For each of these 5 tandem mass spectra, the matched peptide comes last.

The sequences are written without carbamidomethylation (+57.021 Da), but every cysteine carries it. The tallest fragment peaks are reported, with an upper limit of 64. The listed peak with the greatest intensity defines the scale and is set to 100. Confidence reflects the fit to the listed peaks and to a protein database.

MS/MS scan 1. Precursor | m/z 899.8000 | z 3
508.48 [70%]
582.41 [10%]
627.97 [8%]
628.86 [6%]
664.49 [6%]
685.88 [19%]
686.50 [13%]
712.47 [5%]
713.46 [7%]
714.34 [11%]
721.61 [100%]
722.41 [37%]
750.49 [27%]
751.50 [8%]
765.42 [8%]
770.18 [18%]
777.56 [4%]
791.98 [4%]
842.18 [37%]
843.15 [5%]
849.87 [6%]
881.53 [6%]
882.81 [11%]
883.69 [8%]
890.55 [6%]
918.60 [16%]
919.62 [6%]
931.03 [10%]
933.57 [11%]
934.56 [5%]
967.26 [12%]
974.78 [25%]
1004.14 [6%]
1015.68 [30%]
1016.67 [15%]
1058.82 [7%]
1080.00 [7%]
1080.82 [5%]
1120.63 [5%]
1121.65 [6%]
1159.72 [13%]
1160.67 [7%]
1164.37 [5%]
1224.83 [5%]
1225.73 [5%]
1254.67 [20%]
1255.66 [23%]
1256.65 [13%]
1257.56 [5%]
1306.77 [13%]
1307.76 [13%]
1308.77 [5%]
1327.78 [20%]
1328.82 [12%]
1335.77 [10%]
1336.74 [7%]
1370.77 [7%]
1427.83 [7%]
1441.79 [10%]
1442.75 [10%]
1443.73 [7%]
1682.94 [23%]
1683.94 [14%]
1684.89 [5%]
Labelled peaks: y6 (582.41) | y8 +PA (750.49) | y10 +PA (918.60) | y11 +P (1015.68) | y11^2+ (508.48) | y14 +PEE (1370.77) | y14^2+ (685.88) | y15 +A (1441.79) | y15^2+ (721.61) | y16^2+ +P (770.18) | y20^2+ (967.26) | y22^2+ +PE (1080.00) | y24^2+ +PA (1164.37) | b7 (765.42) | b9 +PA (933.57) | b11 +PE (1159.72) | b13 +PA (1327.78) | b13^2+ (664.49) | b15^2+ +PE (777.56) | b16 +E (1682.94) | b16^2+ (842.18) | b17^2+ +P (890.55) | b19^2+ +PA (974.78) | b21^2+ +PA (1058.82) | y15-H2O^2+ (712.47) | b17-H2O^2+ (881.53) | y8 iso1 (751.50) | y10 iso1 (919.62) | b9 iso1 (934.56) | y11 iso1 (1016.67) | b11 iso1 (1160.67) | b13 iso1 (1328.82) | y15 iso1 (1442.75) | b16 iso1 (1683.94)
Hits:
1) TRLPAPEPAPEPAPEEPPAPAPAPAAR, 99%

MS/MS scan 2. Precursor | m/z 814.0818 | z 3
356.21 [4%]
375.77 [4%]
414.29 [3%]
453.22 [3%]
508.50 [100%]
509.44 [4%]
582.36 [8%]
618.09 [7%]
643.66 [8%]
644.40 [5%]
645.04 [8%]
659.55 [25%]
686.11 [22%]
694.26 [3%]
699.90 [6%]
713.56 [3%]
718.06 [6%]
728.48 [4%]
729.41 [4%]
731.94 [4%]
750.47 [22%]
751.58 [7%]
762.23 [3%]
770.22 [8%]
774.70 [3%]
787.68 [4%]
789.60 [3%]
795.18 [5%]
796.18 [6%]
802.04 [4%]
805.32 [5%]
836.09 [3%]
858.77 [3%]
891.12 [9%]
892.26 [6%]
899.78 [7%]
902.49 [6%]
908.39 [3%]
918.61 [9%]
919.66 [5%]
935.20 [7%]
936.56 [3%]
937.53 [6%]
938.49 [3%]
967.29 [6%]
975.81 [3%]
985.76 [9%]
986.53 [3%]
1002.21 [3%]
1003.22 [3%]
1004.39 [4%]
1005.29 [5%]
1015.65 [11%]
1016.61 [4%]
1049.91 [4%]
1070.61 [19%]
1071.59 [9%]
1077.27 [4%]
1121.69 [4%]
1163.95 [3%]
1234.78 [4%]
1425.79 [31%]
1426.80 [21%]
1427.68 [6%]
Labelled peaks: y4 (414.29) | y6 +PA (582.36) | y8 +PA (750.47) | y8^2+ (375.77) | y10 +PA (918.61) | y11 +P (1015.65) | y14^2+ +PEE (686.11) | y20^2+ (967.29) | b9 (902.49) | b11 +PA (1070.61) | b14 +PEE (1425.79) | y11^2+ or b5 (508.50) | y8 iso1 (751.58) | y10 iso1 (919.66) | y11 iso1 (1016.61) | b11 iso1 (1071.59) | b14 iso1 (1426.80)
Hits:
1) LPAPEPAPEPAPEEPPAPAPAPAAR, 90%

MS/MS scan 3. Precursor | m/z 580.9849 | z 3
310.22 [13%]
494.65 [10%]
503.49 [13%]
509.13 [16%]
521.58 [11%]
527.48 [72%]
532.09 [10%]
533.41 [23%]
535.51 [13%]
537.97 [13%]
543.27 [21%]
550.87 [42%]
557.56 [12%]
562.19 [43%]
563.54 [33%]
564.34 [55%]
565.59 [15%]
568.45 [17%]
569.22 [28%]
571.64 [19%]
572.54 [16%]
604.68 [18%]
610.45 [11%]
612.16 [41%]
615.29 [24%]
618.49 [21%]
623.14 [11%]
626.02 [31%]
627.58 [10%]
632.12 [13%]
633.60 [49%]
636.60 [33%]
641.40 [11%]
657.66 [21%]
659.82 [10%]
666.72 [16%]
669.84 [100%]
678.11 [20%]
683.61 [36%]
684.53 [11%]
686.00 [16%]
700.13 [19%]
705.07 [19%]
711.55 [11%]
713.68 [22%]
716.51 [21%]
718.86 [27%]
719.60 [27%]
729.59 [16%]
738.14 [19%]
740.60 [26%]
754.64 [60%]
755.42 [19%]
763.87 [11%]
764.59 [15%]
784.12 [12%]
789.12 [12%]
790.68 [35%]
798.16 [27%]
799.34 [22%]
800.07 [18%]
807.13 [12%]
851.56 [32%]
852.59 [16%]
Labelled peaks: y7 (641.40) | y14^2+ (633.60) | y15^2+ +R (711.55) | b10^2+ (550.87) | b13^2+ +PPA (683.61) | b14^2+ +A (718.86) | b15^2+ +A (754.64) | b16^2+ +S (798.16)
Hits:
1) YRRPGQASLAPPAAASK, 95%

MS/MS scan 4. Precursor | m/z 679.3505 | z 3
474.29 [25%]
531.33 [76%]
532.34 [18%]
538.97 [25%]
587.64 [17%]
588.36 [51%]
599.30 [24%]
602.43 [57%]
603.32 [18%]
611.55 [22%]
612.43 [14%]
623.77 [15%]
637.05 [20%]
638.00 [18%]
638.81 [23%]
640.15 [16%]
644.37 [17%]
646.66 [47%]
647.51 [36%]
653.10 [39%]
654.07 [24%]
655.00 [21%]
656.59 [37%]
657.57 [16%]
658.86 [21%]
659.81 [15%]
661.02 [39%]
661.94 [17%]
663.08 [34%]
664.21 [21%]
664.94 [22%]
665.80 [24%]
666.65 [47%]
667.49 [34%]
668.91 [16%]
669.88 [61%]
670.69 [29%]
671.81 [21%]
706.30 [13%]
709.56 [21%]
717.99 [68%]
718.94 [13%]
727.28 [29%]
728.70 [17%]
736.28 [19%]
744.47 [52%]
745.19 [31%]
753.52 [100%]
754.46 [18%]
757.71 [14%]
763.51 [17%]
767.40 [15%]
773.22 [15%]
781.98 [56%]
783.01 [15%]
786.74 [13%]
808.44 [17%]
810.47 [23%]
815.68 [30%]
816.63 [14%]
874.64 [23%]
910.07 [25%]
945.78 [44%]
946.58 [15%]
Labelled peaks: y6 (474.29) | y7 +G (531.33) | y8 +A (602.43) | y10 +AA (744.47) | b15^2+ (611.55) | b18^2+ +AAA (717.99) | b19^2+ +A (753.52) | b20^2+ +G (781.98) | b21^2+ +G (810.47) | b23^2+ +GA (874.64) | b24^2+ +A (910.07) | b25^2+ +A (945.78) | y7 iso1 (532.34) | y8 iso1 (603.32)
Hits:
1) KPGGSAASAPPAGTAAAAAGGGAAAK, 90%

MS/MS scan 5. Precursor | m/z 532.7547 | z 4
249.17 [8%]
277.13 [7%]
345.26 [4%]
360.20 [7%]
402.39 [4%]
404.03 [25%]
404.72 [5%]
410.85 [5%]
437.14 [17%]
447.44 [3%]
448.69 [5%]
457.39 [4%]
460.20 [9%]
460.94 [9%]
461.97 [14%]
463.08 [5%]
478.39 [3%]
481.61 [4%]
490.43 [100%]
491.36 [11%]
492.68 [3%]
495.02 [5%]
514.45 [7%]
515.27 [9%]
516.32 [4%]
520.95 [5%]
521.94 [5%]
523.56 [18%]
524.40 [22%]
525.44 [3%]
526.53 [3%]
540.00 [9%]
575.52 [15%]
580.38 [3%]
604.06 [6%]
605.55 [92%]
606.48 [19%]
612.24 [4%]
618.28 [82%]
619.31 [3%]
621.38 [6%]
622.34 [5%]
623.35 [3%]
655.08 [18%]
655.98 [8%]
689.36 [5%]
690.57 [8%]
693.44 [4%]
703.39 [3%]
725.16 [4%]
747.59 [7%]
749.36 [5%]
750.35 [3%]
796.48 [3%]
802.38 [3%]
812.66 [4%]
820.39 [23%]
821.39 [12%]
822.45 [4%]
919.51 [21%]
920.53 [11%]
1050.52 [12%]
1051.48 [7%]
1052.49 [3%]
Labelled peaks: y9^2+ (461.97) | y10^2+ +G (490.43) | y11^2+ +V (540.00) | y12^2+ +M (605.55) | y12^3+ (404.03) | y13^2+ +V (655.08) | y13^3+ (437.14) | y14^2+ +A (690.57) | y14^3+ (460.94) | y18^3+ (618.28) | b2 +YL (277.13) | b6 (749.36) | b7 +A (820.39) | b8 +V (919.51) | b9 +M (1050.52) | b10^2+ +V (575.52) | b7-H2O (802.38) | a2 (249.17) | b7 iso1 (821.39) | b8 iso1 (920.53) | b9 iso1 (1051.48)
Hits:
1) YLLDDEAVMVGGANHSHATK, 99%

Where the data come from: The sample is from Chlamydomonas reinhardtii. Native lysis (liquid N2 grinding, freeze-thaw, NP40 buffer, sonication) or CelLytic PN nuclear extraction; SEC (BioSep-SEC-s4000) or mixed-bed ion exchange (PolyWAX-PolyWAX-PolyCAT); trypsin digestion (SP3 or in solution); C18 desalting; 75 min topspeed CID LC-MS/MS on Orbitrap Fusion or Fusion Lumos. Recorded for this sample: run type: fraction series; strain: UTEX 2337 (cell wall-less); material: whole cells; extract: nuclear extract (CelLytic PN kit); method: size exclusion fractionation (BioSep-SEC-s4000), Orbitrap Fusion; fraction: 34. Protease for the digest: trypsin. Fragment tolerance: 0.5 m/z.